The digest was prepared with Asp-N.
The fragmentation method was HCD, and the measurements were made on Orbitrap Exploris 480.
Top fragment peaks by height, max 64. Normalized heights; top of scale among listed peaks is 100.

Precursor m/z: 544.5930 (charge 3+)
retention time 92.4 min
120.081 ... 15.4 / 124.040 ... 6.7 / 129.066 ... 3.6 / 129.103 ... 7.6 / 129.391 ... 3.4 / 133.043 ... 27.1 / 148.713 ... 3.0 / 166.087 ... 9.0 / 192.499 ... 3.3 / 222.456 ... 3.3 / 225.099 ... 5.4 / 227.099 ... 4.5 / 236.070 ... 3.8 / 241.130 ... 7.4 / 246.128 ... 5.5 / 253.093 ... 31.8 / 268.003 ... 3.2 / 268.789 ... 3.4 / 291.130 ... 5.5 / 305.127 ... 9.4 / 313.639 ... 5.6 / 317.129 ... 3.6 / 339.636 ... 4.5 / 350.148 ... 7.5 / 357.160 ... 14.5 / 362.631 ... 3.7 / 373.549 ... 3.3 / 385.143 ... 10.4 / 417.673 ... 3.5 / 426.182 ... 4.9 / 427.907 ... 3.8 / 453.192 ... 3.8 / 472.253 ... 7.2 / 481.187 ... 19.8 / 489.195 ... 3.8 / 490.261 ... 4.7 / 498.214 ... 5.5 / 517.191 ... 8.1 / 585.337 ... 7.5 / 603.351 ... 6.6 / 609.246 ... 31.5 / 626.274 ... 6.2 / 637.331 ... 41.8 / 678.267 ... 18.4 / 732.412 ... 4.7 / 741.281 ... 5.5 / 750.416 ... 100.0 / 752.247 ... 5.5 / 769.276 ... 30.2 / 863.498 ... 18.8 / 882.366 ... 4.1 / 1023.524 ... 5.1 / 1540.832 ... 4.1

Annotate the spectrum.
[(166.087, "y1 +F"), (637.331, "y5"), (750.416, "y6 +L"), (863.498, "y7 +I"), (1023.524, "y8 +C(cam)"), (253.093, "b2 +DH"), (350.148, "b3 +P"), (481.187, "b4 +M"), (609.246, "b5 +Q"), (305.127, "b5++"), (769.276, "b6 +C(cam)"), (385.143, "b6++"), (882.366, "b7 +I"), (732.412, "y6-H2O"), (752.247, "b6-NH3"), (225.099, "a2"), (453.192, "a4"), (741.281, "a6"), (357.160, "internal PMQ"), (472.253, "internal TRVD"), (517.191, "internal PMQC(cam)"), (120.081, "F immonium"), (133.043, "C(cam) immonium")]

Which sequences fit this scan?
DHPMQC(cam)ILTRVDF
Assignment confidence: 0.99

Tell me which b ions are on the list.
b2, b3, b4, b5, b6 and b7.

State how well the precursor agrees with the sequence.
Compared with the calculated m/z (544.5938), the error amounts to -1.5 ppm.